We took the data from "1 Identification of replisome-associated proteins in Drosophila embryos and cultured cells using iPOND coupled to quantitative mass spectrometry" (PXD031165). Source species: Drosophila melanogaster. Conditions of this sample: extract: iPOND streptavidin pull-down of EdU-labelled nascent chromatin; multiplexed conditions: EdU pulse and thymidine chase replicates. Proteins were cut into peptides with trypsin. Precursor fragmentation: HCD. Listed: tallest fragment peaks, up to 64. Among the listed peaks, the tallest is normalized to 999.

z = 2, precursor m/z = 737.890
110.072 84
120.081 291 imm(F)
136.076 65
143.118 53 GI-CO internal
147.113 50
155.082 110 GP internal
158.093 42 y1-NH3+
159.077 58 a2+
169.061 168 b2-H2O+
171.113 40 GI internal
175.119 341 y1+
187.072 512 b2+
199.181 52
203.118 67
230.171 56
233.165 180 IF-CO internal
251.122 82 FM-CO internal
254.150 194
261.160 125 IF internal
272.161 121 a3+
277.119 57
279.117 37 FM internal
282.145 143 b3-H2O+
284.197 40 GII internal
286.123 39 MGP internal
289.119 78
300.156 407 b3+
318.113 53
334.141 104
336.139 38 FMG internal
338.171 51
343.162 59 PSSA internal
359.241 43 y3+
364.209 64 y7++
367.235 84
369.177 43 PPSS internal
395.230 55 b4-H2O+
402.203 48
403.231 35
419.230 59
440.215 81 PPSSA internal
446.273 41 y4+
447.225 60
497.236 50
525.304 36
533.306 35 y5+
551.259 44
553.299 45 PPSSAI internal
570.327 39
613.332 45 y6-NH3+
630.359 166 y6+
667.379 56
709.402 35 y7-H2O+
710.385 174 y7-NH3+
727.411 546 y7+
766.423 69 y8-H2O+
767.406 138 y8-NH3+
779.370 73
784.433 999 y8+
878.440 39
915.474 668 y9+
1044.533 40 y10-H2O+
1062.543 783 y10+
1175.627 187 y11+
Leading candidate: EGIIFMGPPSSAIR (almost certain)
PTMs: none
Elemental formula: C66H107N17O19S
Monoisotopic mass: 1473.7650 Da
Intensity explained: 82%
Bonds covered: 11 of 13
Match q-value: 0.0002
Protein's organism: Drosophila melanogaster
Neutral mass: 1473.765 Da